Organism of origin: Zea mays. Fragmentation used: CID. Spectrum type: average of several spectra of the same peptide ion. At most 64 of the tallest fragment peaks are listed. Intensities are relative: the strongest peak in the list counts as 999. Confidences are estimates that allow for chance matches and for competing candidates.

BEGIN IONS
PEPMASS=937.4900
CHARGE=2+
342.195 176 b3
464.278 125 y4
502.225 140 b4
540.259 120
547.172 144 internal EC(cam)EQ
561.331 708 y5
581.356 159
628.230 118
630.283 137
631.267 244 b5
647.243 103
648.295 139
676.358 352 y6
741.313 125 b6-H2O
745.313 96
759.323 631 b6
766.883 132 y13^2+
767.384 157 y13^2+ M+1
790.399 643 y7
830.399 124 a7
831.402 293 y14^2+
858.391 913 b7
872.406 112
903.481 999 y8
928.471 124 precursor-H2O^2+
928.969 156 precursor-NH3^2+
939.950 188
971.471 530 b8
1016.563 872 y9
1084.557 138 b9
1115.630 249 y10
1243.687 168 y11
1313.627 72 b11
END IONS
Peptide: LVEC(cam)EQVILNDPFLGK, probability 0.99
PTMs: carbamidomethylation on C4 | Molecular formula: C84H136N20O26S | Calculated mass: 1872.9655 Da | Intensity explained: 88%